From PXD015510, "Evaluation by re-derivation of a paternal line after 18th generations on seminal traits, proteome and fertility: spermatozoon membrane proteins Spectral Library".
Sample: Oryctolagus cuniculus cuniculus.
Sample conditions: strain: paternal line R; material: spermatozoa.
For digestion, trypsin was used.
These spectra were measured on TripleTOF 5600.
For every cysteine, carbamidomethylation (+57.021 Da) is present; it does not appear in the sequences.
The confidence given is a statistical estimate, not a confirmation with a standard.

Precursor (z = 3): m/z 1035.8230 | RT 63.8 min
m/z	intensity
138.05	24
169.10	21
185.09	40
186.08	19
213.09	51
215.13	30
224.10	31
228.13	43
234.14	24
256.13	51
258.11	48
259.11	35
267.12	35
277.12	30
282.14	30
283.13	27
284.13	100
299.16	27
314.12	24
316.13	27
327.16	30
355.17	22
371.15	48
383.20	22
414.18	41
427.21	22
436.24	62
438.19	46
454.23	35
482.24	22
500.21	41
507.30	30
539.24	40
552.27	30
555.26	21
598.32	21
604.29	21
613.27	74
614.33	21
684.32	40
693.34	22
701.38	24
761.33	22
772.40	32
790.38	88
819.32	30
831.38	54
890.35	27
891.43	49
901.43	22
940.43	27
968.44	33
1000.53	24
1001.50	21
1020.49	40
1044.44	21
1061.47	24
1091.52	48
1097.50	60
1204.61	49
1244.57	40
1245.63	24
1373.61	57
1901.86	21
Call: [Acetyl]-AAADELAFHEFEEATNLLAETPDAATTSK (confidence 99%)
Elemental formula: C135H205N33O51 | Theoretical neutral mass: 3104.4462 Da | Explained intensity: 49% | Cleavages seen: 18 of 28 | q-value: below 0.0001 | Protein: Protein YIPF (YIPF2, G1SJK8) | Organism: Oryctolagus cuniculus | Residues the ladder does not order: A1-A2, E5-L6, E13-L17, D23-A25, S28-K29
Fragment ions: y2 +SK = 234.14, y4 +TT = 436.24, y7 +DAA = 693.34, y8 +P = 790.38, y9 +T = 891.43, y10 +E = 1020.49, y11 +A = 1091.52, y12 +L = 1204.61, b2 +[Acetyl]-AA = 185.09, b3 +A = 256.13, b4 +D = 371.15, b6 +EL = 613.27, b7 +A = 684.32, b8 +F = 831.38, b9 +H = 968.44, b10 +E = 1097.50, b11 +F = 1244.57, b12 +E = 1373.61, b17 = 1901.86, y8-H2O = 772.40, a3 = 228.13, PD internal = 213.09, AAD internal = 258.11, FHE internal = 414.18